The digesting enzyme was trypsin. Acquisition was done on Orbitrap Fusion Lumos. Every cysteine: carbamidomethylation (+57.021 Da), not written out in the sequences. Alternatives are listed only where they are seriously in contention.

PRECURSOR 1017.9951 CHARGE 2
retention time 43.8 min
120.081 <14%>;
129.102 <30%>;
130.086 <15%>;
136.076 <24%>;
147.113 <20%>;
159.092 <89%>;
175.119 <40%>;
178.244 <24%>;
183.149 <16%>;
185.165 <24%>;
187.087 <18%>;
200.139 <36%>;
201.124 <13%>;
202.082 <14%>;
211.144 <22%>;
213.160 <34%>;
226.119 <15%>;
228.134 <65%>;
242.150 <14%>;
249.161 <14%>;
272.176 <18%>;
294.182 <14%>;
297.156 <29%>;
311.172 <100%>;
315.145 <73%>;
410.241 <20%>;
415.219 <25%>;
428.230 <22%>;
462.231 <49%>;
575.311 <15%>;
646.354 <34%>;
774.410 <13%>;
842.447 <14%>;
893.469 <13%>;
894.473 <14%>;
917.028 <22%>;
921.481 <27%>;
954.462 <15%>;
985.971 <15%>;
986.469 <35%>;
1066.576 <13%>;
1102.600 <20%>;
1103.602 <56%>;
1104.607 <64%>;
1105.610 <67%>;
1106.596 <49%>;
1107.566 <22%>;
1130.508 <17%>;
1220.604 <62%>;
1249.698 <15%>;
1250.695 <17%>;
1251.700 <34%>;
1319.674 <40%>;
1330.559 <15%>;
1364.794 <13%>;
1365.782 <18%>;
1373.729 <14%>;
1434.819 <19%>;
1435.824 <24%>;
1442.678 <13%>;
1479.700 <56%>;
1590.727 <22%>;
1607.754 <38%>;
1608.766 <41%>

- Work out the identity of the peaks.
  - 159.09: immonium W
- 315.15: b3
- 1220.60: y11
- 1479.70: y13
- 462.23: y4
- 1608.77: y14+i
- 1319.67: y12
- 175.12: y1
- 1607.75: y14
- 646.35: y6
- 921.48: y8
- 1590.73: y14-NH3
- 428.23: b4
- 575.31: y5
- 120.08: immonium F
- 242.15: int. AIG
- 1442.68: b13-H2O
- 774.41: y7

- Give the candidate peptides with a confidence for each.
  GAWIQCVNGQFQAIGTER, 99%

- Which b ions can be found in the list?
  b3 and b4.

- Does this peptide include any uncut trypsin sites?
  The peptide contains none.